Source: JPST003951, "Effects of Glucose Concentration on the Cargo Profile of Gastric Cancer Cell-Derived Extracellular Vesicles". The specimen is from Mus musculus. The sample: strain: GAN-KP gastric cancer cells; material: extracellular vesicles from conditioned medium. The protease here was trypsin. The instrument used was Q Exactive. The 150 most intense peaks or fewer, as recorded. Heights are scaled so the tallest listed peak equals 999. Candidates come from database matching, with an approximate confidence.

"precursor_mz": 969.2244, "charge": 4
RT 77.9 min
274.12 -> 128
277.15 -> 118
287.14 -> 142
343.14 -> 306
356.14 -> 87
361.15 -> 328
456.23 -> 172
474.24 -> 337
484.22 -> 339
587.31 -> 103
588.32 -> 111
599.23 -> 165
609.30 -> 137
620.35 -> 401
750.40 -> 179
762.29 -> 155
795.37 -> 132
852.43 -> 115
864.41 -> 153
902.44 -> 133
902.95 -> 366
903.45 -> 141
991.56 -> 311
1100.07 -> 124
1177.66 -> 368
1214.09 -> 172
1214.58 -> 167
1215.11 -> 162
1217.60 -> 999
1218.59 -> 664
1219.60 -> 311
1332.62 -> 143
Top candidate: LC[Carbamidomethyl]SIIYPEENEVTEFFVTLEKDPQQEDFLQGR
Est. probability: 90%
Theoretical neutral mass: 3872.8455 Da; Bond coverage: 10 of 31; Source protein: E3 ubiquitin-protein ligase UBR4 (Ubr4, A2AN08); Residues: 4332-4363; Taxon: Mus musculus; Precursor neutral mass: 3872.868 Da
Marked peaks:
  274.12 b2
  277.15 internal-IY
  343.14 b3-H2O
  356.14 internal-PEE
  361.15 b3
  456.23 b4-H2O
  474.24 b4
  609.30 y10++
  620.35 y5
  795.37 y13++
  864.41 y7
  902.44 y15++
  1214.09 y20++
  1214.58 y20++ 13C
  1217.60 y10
  1218.59 y10 13C
  1219.60 y10 13C2
  1332.62 y11